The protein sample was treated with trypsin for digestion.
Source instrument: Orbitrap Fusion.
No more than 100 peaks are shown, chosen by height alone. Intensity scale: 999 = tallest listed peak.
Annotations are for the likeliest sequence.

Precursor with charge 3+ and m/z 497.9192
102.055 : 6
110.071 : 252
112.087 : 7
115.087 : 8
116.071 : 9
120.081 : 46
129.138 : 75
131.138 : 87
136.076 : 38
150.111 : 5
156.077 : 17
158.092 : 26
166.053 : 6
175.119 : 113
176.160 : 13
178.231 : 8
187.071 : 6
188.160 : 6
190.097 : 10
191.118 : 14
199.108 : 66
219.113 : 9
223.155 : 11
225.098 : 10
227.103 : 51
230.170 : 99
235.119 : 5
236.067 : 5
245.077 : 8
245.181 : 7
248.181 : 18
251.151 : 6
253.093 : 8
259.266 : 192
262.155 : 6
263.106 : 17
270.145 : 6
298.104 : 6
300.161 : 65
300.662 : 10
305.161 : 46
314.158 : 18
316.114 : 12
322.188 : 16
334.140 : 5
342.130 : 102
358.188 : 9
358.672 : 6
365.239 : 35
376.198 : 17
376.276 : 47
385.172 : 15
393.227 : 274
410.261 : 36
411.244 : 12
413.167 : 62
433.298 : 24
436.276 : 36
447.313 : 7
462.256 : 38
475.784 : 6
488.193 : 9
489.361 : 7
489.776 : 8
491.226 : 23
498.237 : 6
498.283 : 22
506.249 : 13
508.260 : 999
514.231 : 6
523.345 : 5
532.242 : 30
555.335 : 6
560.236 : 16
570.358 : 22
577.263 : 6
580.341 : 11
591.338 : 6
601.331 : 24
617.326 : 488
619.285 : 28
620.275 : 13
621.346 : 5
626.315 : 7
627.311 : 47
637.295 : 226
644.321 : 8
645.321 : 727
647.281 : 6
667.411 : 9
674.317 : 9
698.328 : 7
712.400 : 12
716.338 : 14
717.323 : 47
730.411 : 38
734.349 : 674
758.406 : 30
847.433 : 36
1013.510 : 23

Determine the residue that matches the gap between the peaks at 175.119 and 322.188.
Measured gap 147.069 versus residue mass 147.068: a match to phenylalanine (F).

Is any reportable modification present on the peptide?
Yes, record a TMT 6/10/11-plex tag on the N-terminus.

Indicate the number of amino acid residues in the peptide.
Residues: 10.

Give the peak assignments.
y1 +R 175.119; y2 +F 322.188; y5 +EDA 637.295; y6 +P 734.349; y7 +L 847.433; b2 +(+229.16)-YD 508.260; b3 +H 645.321; b4 +L 758.406; y1-17 158.092; y2-17 305.161; y3-17 376.198; y4-17 491.226; y5-18 619.285; y6-18 716.338; y6-17 717.323; y6-18(2+) 358.672; b3-18 627.311; b3-18(2+) 314.158; a1 365.239; a3 617.326; a4 730.411; int(DA) 187.071; int(AF-28) 191.118; int(PE-28) 199.108; int(AF) 219.113; int(HL-28) 223.155; int(DH-28) 225.098; int(PE) 227.103; int(ED) 245.077; int(HL) 251.151; int(DH) 253.093; int(EDA-18) 298.104; int(EDA) 316.114; int(DAF) 334.140; int(PED) 342.130; int(PEDA) 413.167; int(PEDAF) 560.236; immonium E 102.055; immonium H 110.071; immonium R-17 112.087; immonium F 120.081; immonium Y 136.076; cleaved tag 230.170; tag reporter 129.138; tag reporter 131.138

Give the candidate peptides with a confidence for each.
(+229.16)-YDHLPEDAFR
Reliability: secure, 99%

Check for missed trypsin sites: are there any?
No, none.

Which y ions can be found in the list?
y1, y2, y5, y6 and y7.

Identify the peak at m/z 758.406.
The peak at m/z 758.406 belongs to b4, i.e. the first 4 residues (YDHL), charge 1+.